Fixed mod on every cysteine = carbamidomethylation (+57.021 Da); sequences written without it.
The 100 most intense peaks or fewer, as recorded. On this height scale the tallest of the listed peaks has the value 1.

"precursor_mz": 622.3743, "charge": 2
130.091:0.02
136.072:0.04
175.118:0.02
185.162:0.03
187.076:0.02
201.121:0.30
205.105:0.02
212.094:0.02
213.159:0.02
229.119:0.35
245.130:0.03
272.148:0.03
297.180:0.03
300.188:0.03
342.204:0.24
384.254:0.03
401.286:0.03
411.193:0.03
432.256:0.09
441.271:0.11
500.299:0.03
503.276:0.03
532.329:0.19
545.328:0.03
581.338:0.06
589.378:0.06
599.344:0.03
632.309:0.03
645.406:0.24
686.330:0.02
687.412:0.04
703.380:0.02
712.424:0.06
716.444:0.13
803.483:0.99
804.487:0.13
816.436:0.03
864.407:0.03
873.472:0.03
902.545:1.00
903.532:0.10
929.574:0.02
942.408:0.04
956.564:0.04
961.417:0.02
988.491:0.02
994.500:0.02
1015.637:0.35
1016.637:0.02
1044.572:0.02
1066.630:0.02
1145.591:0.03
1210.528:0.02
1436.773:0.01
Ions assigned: y8 = 902.55, y7 = 803.48, y9 = 1015.64, b2 = 229.12, a2 = 201.12, y5 = 645.41, b3 = 342.20, y4 = 532.33, y7 isotope = 804.49, y6 = 716.44, b4 = 441.27, b6-18 = 581.34, b7 = 712.42, b9 = 956.56, y3-17 = 384.25, y3 = 401.29, b6 = 599.34, y1 = 175.12, int(IV) = 213.16, y9 isotope = 1016.64
Interpretation: DLIVSALMLIR (confidence 0.99)
PTMs: none; Molecular formula: C56H102N14O15S; Bond coverage: 9 of 10; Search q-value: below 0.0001; Protein match: A-kinase anchoring protein 4 (AKAP4, A0A286ZWH7); Position in protein: 550-560; Species: Sus scrofa; Measured neutral mass: 1242.734 Da

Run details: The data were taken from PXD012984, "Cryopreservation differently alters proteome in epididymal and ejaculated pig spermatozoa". Origin (species): Sus scrofa domesticus. Experimental condition: material: spermatozoa. Cleaved with trypsin. Measurements were performed with TripleTOF 5600 as the instrument.